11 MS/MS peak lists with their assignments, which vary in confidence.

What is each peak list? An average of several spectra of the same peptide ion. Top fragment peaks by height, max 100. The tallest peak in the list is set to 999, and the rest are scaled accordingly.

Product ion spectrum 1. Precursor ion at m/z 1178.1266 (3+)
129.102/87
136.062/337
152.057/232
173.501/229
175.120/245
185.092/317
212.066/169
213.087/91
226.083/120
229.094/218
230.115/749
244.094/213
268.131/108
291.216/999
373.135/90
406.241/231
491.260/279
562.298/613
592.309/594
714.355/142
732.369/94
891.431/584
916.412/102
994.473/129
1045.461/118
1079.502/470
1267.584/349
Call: (+144.10)-STSAASTS(+79.97)DEIS(+79.97)GSEGPS(+79.97)TESTSTGNQGEDK(+144.10)
How sure: 0.10
Competing matches: (+144.10)-STSAASTS(+79.97)DEIS(+79.97)GS(+79.97)EGPSTESTSTGNQGEDK(+144.10) [0.10]; (+144.10)-STSAAS(+79.97)TS(+79.97)DEIS(+79.97)GSEGPSTESTSTGNQGEDK(+144.10) [0.10]; (+144.10)-STSAAST(+79.97)S(+79.97)DEISGSEGPS(+79.97)TESTSTGNQGEDK(+144.10) [0.10]
The site of the modification is ambiguous.
Matched peaks for the first candidate:
* 291.216 = y(1)
* 230.115 = int. SAA
* 562.298 = b(5)
* 592.309 = y(4)
* 891.431 = y(7)
* 1079.502 = y(9)
* 1267.584 = y(11)
* 491.260 = b(4)
* 406.241 = y(2)
* 732.369 = b(7)-H2O

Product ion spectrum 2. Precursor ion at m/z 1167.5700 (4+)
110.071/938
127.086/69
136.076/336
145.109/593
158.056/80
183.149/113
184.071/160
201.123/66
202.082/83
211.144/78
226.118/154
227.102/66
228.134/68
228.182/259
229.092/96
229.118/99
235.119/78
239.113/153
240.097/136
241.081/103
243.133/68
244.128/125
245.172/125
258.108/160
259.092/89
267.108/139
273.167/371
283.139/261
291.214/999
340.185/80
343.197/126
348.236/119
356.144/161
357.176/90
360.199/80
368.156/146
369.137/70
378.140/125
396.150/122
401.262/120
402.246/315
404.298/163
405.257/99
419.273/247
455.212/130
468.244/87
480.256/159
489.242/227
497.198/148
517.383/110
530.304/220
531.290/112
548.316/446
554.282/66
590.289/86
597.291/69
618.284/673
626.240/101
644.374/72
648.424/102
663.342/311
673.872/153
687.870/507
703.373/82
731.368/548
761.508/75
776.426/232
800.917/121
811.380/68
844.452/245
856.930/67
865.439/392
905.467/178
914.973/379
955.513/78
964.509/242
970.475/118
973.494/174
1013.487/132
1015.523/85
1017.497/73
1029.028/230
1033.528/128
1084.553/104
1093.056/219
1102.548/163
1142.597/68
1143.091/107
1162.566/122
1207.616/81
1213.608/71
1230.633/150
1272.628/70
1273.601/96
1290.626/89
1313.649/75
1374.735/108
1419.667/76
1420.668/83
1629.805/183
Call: (+144.10)-QSEEIIEEK(+144.10)PEEVVEQVEETHEEPLEQEQELDEQK(+144.10)
How sure: 0.99
Competing matches: none
Matched peaks:
* 291.214 = y(1)
* 110.071 = H immonium
* 618.284 = b(4)
* 145.109 = cleaved tag
* 731.368 = b(5)
* 687.870 = b(9)^2+
* 548.316 = y(3)
* 865.439 = b(12)^2+
* 914.973 = b(13)^2+
* 273.167 = b(1)
* 402.246 = y(2)-NH3
* 663.342 = y(4)
* 419.273 = y(2)
* 844.452 = b(6)
* 964.509 = b(14)^2+
* 776.426 = y(5)
* 1029.028 = b(15)^2+
* 489.242 = b(3)
* 530.304 = y(3)-H2O
* 1093.056 = b(16)^2+
* 1629.805 = y(12)
* 905.467 = y(6)
* 973.494 = b(7)
* 356.144 = int. PEE
* 258.108 = int. EQ
* 239.113 = int. TH
* 497.198 = int. EETH
* 368.156 = int. ETH
* 267.108 = int. HE
* 240.097 = int. EQ-H2O
* 1013.487 = b(23)^3+
* 455.212 = int. PEEV
* 1033.528 = y(7)
* 245.172 = a(1)
* 378.140 = int. HEE-H2O
* 1162.566 = y(8)
* 396.150 = int. HEE
* 800.917 = b(11)^2+
* 401.262 = y(2)-H2O
* 970.475 = b(22)^3+
* 183.149 = int. PL-CO
* 531.290 = y(3)-NH3
* 1374.735 = b(9)
* 1143.091 = b(17)^2+ 13C
* 241.081 = int. EE-H2O
* 229.118 = int. EV
* 1273.601 = y(9)-NH3
* 357.176 = int. VEQ
* 259.092 = int. EE
* 1290.626 = y(9)
* 468.244 = int. PLEQ
* 590.289 = a(4)
* 1015.523 = y(7)-H2O
* 1420.668 = y(10) 13C
* 703.373 = a(5)
* 360.199 = b(2)
* 340.185 = int. EPL
* 211.144 = int. PL
* 1419.667 = y(10)
* 1313.649 = b(20)-NH3^2+
* 644.374 = int. IEEK(+144.10)
* 1272.628 = y(9)-H2O
* 597.291 = int. PLEQE
* 228.134 = int. QV
* 1142.597 = b(17)^2+
* 243.133 = int. EI
* 856.930 = b(12)-NH3^2+
* 227.102 = int. PE
* 201.123 = int. EV-CO
* 554.282 = int. PEEVV

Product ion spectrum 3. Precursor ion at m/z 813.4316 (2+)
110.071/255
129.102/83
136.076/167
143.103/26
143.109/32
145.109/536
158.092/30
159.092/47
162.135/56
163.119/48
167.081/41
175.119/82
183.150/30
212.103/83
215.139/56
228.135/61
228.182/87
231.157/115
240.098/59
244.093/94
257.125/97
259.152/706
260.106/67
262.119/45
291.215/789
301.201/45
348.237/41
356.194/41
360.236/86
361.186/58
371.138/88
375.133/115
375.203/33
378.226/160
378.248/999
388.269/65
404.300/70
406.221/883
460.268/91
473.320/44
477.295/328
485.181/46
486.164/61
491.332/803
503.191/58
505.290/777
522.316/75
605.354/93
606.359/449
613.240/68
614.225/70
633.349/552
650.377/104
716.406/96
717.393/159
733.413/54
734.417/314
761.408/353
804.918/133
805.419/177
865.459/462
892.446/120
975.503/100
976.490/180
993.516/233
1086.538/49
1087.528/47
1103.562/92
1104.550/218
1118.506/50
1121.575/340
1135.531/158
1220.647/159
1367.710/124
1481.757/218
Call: (+144.10)-NFVQQMQDISK(+144.10)
How sure: 0.99
Competing matches: none
Matched peaks:
* 378.248 = y(2)
* 406.221 = b(2)
* 491.332 = y(3)
* 291.215 = y(1)
* 505.290 = b(3)
* 259.152 = b(1)
* 633.349 = b(4)
* 145.109 = cleaved tag
* 865.459 = y(6)
* 606.359 = y(4)
* 761.408 = b(5)
* 1121.575 = y(8)
* 477.295 = a(3)
* 734.417 = y(5)
* 993.516 = y(7)
* 1104.550 = y(8)-NH3
* 976.490 = y(7)-NH3
* 805.419 = precursor-NH3^2+ 13C
* 378.226 = a(2)
* 717.393 = y(5)-NH3
* 1220.647 = y(9)
* 1135.531 = b(8)
* 804.918 = precursor-NH3^2+
* 1367.710 = y(10)
* 892.446 = b(6)
* 375.133 = int. MQD
* 231.157 = a(1)
* 975.503 = y(7)-H2O
* 257.125 = int. QQ
* 716.406 = y(5)-H2O
* 244.093 = int. QD
* 605.354 = a(4)
* 1103.562 = y(8)-H2O
* 360.236 = y(2)-H2O
* 260.106 = int. QM
* 228.135 = int. VQ
* 503.191 = int. QMQD
* 733.413 = a(5)
* 1118.506 = b(8)-NH3
* 473.320 = y(3)-H2O
* 356.194 = int. VQQ
* 375.203 = int. FVQ

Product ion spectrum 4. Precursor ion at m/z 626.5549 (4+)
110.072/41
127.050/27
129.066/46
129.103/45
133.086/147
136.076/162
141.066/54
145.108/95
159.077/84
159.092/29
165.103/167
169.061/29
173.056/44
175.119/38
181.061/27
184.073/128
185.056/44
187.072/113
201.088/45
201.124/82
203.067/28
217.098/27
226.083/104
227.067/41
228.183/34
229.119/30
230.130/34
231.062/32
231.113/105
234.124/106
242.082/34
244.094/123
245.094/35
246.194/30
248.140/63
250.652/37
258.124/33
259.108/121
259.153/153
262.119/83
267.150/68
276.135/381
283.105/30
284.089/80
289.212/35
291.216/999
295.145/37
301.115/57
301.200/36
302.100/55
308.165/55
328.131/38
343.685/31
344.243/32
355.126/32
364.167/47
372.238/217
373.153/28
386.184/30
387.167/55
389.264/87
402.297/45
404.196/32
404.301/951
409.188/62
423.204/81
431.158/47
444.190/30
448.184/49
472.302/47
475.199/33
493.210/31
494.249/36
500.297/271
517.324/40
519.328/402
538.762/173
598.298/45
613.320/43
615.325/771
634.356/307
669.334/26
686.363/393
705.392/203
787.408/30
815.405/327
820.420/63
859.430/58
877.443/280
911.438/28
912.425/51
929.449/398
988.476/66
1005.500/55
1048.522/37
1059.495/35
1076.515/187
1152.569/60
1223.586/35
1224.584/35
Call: (+144.10)-NLQDAENFFQFQGDADDLK(+144.10)
How sure: 0.99
Competing matches: none
Matched peaks:
* 291.216 = y(1)
* 404.301 = y(2)
* 615.325 = b(4)
* 519.328 = y(3)
* 929.449 = b(7)
* 686.363 = b(5)
* 276.135 = int. FQ
* 815.405 = b(6)
* 634.356 = y(4)
* 877.443 = y(7)
* 500.297 = b(3)
* 372.238 = b(2)
* 705.392 = y(5)
* 1076.515 = b(8)
* 259.153 = b(1)
* 244.094 = int. QD
* 187.072 = int. DA
* 234.124 = int. NF-CO
* 145.108 = cleaved tag
* 159.077 = int. DA-CO
* 262.119 = int. NF
* 201.124 = int. DL-CO
* 423.204 = int. FFQ
* 267.150 = int. FF-CO
* 988.476 = y(8)-NH3
* 248.140 = int. FQ-CO
* 820.420 = y(6)
* 409.188 = int. NFF
* 1152.569 = y(9)
* 859.430 = y(7)-H2O
* 301.115 = int. QGD
* 302.100 = int. DAD
* 1005.500 = y(8)
* 912.425 = b(7)-NH3
* 448.184 = int. FQGD
* 472.302 = a(3)
* 201.088 = int. AE
* 598.298 = b(4)-NH3
* 173.056 = int. GD
* 1048.522 = a(8)
* 295.145 = int. FF
* 494.249 = y(8)-H2O^2+
* 1059.495 = b(8)-NH3
* 245.094 = int. QD 13C
* 1224.584 = b(9) 13C
* 1223.586 = b(9)
* 231.062 = int. DD
* 344.243 = a(2)
* 404.196 = int. QFQ
* 787.408 = a(6)
* 229.119 = int. DL
* 911.438 = b(7)-H2O
* 203.067 = int. DD-CO
* 669.334 = b(5)-NH3

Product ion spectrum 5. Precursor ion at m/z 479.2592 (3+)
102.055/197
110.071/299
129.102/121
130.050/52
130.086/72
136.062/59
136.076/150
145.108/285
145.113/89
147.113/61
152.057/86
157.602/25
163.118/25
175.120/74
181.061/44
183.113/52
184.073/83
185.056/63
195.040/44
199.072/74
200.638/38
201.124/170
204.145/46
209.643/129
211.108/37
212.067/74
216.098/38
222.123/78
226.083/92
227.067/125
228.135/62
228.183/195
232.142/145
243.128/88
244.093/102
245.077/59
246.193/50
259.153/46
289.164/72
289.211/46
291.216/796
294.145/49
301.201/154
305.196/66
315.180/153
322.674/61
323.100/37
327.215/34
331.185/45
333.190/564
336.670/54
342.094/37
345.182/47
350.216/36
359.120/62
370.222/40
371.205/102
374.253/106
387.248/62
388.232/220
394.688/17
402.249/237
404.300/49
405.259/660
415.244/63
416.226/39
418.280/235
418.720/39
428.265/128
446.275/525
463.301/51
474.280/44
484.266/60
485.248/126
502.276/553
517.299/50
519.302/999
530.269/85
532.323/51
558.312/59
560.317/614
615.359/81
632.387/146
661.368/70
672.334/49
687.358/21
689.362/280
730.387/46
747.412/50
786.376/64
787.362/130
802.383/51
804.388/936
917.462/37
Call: (+144.10)-STINEDINNK(+144.10)
How sure: 0.99
Competing matches: none
Matched peaks:
* 519.302 = y(3)
* 804.388 = b(6)
* 291.216 = y(1)
* 405.259 = y(2)
* 560.317 = b(4)
* 333.190 = b(2)
* 502.276 = y(3)-NH3
* 446.275 = b(3)
* 145.108 = cleaved tag
* 689.362 = b(5)
* 418.280 = a(3)
* 388.232 = y(2)-NH3
* 102.055 = E immonium
* 315.180 = b(2)-H2O
* 632.387 = y(4)
* 232.142 = b(1)
* 787.362 = b(6)-NH3
* 428.265 = b(3)-H2O
* 227.067 = int. ED-H2O
* 244.093 = int. NE
* 226.083 = int. NE-H2O
* 615.359 = y(4)-NH3
* 661.368 = a(5)
* 305.196 = a(2)
* 786.376 = b(6)-H2O
* 359.120 = int. NED
* 228.135 = int. IN
* 387.248 = y(2)-H2O
* 245.077 = int. ED
* 532.323 = a(4)
* 747.412 = y(5)
* 672.334 = b(5)-NH3
* 730.387 = y(5)-NH3
* 204.145 = a(1)
* 216.098 = int. NE-CO

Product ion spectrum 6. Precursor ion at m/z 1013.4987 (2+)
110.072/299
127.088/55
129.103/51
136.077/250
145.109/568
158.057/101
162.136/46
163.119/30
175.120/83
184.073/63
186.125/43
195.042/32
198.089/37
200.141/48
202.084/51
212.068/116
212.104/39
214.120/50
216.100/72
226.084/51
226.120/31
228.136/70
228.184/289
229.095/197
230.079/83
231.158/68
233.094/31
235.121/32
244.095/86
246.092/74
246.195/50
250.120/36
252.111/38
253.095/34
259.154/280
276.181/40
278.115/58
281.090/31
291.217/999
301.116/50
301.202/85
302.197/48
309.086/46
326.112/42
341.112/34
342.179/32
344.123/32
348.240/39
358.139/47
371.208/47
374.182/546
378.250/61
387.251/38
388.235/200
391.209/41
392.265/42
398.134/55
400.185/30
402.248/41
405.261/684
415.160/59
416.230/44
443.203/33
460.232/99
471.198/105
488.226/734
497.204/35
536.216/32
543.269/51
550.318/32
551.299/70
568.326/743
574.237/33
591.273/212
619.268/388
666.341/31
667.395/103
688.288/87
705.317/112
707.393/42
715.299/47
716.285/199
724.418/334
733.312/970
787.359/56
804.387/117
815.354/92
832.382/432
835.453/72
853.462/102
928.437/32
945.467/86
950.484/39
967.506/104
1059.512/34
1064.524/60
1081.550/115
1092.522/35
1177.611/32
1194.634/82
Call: (+144.10)-NDNMNVINNEGVYNK(+144.10)
How sure: 0.99
Competing matches: none
Matched peaks:
* 291.217 = y(1)
* 733.312 = b(5)
* 568.326 = y(3)
* 488.226 = b(3)
* 405.261 = y(2)
* 145.109 = cleaved tag
* 374.182 = b(2)
* 832.382 = b(6)
* 619.268 = b(4)
* 724.418 = y(5)
* 259.154 = b(1)
* 136.077 = Y immonium
* 591.273 = a(4)
* 388.235 = y(2)-NH3
* 716.285 = b(5)-NH3
* 229.095 = int. NN
* 804.387 = a(6)
* 1081.550 = y(8)
* 705.317 = a(5)
* 471.198 = b(3)-NH3
* 967.506 = y(7)
* 667.395 = y(4)
* 853.462 = y(6)
* 460.232 = a(3)
* 815.354 = b(6)-NH3
* 945.467 = b(7)
* 244.095 = int. NE
* 230.079 = int. DN
* 1194.634 = y(9)
* 246.092 = int. NM
* 835.453 = y(6)-H2O
* 216.100 = int. NE-CO
* 228.136 = int. IN
* 551.299 = y(3)-NH3
* 231.158 = a(1)
* 1064.524 = y(8)-NH3
* 415.160 = int. NNEG
* 278.115 = int. YN
* 226.084 = int. NE-H2O
* 202.084 = int. DN-CO
* 214.120 = int. NV
* 301.116 = int. NEG
* 200.141 = int. IN-CO
* 358.139 = int. NNE
* 715.299 = b(5)-H2O
* 186.125 = int. NV-CO
* 707.393 = y(5)-NH3
* 950.484 = y(7)-NH3
* 387.251 = y(2)-H2O
* 250.120 = int. YN-CO
* 1059.512 = b(8)
* 342.179 = int. INN
* 928.437 = b(7)-NH3
* 1177.611 = y(9)-NH3
* 550.318 = y(3)-H2O
* 400.185 = int. NEGV

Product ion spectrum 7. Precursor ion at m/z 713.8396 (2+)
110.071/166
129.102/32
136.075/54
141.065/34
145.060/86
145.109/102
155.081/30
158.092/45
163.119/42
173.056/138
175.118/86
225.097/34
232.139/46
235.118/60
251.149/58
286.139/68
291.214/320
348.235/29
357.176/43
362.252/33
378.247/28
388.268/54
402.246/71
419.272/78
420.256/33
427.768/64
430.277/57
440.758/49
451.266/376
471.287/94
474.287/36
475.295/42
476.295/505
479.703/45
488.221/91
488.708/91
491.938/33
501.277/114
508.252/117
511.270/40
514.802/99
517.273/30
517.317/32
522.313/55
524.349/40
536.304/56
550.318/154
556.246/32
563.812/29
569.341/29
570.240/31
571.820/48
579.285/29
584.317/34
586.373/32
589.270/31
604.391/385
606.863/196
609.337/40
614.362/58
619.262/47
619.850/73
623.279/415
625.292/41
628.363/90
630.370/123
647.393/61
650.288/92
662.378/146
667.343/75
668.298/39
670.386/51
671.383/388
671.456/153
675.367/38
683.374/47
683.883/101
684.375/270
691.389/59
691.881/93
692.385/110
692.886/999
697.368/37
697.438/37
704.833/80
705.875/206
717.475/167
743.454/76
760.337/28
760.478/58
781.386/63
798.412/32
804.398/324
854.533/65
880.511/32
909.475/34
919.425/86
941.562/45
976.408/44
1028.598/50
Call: (+144.10)-SFEDHTDYIR
How sure: 0.99
Competing matches: none
Matched peaks:
* 623.279 = b(4)
* 451.266 = y(3)
* 804.398 = y(6)
* 110.071 = H immonium
* 508.252 = b(3)
* 145.109 = cleaved tag
* 488.708 = b(7)^2+
* 919.425 = y(7)
* 175.118 = y(1)
* 704.833 = precursor-H2O^2+
* 667.343 = y(5)
* 136.075 = Y immonium
* 232.139 = b(1)
* 158.092 = y(1)-NH3
* 479.703 = b(7)-H2O^2+
* 976.408 = b(7)
* 570.240 = b(8)^2+
* 589.270 = y(9)-H2O^2+
* 760.337 = b(5)

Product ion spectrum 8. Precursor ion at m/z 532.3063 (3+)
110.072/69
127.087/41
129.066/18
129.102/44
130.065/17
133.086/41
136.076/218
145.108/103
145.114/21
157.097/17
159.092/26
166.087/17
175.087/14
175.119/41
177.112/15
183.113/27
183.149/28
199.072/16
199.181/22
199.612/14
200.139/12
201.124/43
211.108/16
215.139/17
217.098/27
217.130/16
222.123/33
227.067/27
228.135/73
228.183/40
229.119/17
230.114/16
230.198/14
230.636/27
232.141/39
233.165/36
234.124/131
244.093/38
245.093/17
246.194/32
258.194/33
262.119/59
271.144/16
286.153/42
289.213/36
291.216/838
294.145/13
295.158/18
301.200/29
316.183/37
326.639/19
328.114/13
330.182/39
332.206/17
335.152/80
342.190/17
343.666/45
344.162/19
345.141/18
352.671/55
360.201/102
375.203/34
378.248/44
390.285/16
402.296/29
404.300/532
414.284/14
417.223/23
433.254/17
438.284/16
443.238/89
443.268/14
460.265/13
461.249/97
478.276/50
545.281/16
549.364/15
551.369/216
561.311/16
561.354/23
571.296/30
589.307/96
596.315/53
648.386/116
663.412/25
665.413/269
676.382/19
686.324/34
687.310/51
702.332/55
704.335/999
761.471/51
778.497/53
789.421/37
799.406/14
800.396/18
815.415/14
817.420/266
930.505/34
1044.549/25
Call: (+144.10)-SQTQDLLNFLK(+144.10)
How sure: 0.99
Competing matches: none
Matched peaks:
* 704.335 = b(5)
* 291.216 = y(1)
* 404.300 = y(2)
* 665.413 = y(4)
* 817.420 = b(6)
* 551.369 = y(3)
* 234.124 = int. NF-CO
* 648.386 = y(4)-NH3
* 145.108 = cleaved tag
* 360.201 = b(2)
* 461.249 = b(3)
* 589.307 = b(4)
* 443.238 = b(3)-H2O
* 228.135 = int. LN
* 262.119 = int. NF
* 778.497 = y(5)
* 761.471 = y(5)-NH3
* 687.310 = b(5)-NH3
* 201.124 = int. DL-CO
* 232.141 = b(1)
* 244.093 = int. QD
* 789.421 = a(6)
* 375.203 = int. LNF
* 930.505 = b(7)
* 686.324 = b(5)-H2O
* 571.296 = b(4)-H2O
* 1044.549 = b(8)
* 345.141 = int. TQD
* 800.396 = b(6)-NH3
* 332.206 = a(2)
* 229.119 = int. DL
* 433.254 = a(3)
* 342.190 = b(2)-H2O
* 561.311 = a(4)
* 230.114 = int. QT
* 799.406 = b(6)-H2O
* 200.139 = int. LN-CO

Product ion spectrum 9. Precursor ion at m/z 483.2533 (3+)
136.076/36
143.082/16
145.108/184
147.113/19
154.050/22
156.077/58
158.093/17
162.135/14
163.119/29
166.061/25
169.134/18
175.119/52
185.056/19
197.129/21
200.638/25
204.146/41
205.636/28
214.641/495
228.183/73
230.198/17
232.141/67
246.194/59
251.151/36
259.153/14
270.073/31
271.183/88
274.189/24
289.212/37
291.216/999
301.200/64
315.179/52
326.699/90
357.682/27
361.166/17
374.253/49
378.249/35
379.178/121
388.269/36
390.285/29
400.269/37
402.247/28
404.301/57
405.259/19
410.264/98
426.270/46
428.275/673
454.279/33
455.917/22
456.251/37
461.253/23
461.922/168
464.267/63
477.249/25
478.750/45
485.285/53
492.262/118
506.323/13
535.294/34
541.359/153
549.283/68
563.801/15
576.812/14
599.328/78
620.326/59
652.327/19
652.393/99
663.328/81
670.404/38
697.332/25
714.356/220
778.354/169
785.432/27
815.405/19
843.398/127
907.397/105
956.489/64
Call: (+144.10)-SM(+15.99)IGNDELHK(+144.10)
How sure: 0.99
Competing matches: none
Matched peaks:
* 291.216 = y(1)
* 428.275 = y(2)
* 214.641 = y(2)^2+
* 714.356 = b(6)-CH4SO
* 145.108 = cleaved tag
* 778.354 = b(6)
* 461.922 = precursor-CH4SO^3+
* 541.359 = y(3)
* 843.398 = b(7)-CH4SO
* 379.178 = b(2)
* 492.262 = b(3)
* 907.397 = b(7)
* 652.393 = y(4)-H2O
* 410.264 = y(2)-H2O
* 326.699 = y(4)-H2O^2+
* 271.183 = y(3)^2+
* 663.328 = b(5)
* 599.328 = b(5)-CH4SO
* 549.283 = b(4)
* 232.141 = b(1)
* 956.489 = y(7)
* 464.267 = a(3)
* 485.285 = b(4)-CH4SO
* 315.179 = b(2)-CH4SO
* 478.750 = y(7)^2+
* 204.146 = a(1)
* 670.404 = y(4)
* 251.151 = int. LH
* 535.294 = y(8)^2+
* 785.432 = y(5)
* 477.249 = precursor-H2O^3+
* 274.189 = y(1)-NH3
* 361.166 = b(2)-H2O

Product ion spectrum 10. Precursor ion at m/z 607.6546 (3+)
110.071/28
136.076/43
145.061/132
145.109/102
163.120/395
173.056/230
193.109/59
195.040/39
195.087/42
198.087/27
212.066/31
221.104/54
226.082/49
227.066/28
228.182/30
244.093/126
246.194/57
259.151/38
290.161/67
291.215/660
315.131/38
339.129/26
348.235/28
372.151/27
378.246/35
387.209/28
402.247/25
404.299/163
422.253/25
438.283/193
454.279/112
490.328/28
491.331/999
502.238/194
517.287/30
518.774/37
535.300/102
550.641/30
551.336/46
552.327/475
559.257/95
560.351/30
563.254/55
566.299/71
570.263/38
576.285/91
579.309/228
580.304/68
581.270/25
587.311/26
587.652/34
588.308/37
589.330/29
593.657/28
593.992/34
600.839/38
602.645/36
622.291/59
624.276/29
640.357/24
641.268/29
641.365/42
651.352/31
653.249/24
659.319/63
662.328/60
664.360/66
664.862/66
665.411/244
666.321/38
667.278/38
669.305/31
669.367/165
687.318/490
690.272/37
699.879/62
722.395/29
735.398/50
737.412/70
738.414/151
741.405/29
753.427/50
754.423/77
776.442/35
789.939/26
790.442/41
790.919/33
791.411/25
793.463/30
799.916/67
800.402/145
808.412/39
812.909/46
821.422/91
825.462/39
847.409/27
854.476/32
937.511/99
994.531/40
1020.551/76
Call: (+144.10)-NQDGQINNQINFK(+144.10)
How sure: 0.99
Competing matches: none
Matched peaks:
* 291.215 = y(1)
* 687.318 = b(5)
* 552.327 = y(3)
* 665.411 = y(4)
* 502.238 = b(3)
* 438.283 = y(2)
* 800.402 = b(6)
* 145.109 = cleaved tag
* 535.300 = y(3)-NH3
* 559.257 = b(4)
* 659.319 = a(5)
* 259.151 = b(1)
* 776.442 = y(5)-NH3
* 669.305 = b(5)-H2O
* 793.463 = y(5)
* 387.209 = b(2)

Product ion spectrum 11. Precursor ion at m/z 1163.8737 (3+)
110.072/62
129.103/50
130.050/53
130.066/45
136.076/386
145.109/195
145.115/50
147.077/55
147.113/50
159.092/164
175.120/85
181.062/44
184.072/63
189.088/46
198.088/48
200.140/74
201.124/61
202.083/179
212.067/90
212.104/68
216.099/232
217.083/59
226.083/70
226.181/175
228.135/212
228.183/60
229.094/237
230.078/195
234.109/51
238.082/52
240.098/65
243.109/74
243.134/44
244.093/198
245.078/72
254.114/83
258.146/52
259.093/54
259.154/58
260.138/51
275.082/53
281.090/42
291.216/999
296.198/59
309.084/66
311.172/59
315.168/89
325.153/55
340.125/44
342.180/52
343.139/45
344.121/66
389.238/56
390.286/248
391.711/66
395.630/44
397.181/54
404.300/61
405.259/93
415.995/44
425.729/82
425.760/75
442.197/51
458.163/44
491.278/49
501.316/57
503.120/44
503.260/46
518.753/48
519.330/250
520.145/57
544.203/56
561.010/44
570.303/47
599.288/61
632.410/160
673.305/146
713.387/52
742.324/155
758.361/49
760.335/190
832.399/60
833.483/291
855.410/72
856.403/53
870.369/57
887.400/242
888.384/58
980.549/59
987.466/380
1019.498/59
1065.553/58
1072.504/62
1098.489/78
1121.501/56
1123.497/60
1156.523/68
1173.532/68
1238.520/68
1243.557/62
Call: (+144.10)-NADNNSLNWSTSNINTEC(+57.02)NSEFSNIEVK(+144.10)
How sure: 0.90
Competing matches: none
Matched peaks:
* 291.216 = y(1)
* 987.466 = b(8)
* 833.483 = y(6)
* 519.330 = y(3)
* 390.286 = y(2)
* 145.109 = cleaved tag
* 760.335 = b(6)
* 159.092 = W immonium
* 632.410 = y(4)
* 742.324 = b(6)-H2O
* 673.305 = b(5)
* 315.168 = int. NSL
* 855.410 = b(7)-H2O
* 1173.532 = b(9)
* 1156.523 = b(9)-NH3
* 344.121 = int. DNN
* 1243.557 = b(10)-NH3
* 980.549 = y(7)
* 259.154 = b(1)
* 501.316 = y(3)-H2O
* 856.403 = b(7)-NH3
* 342.180 = int. NIN

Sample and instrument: The sample derives from Plasmodium falciparum. Ions fragmented via HCD.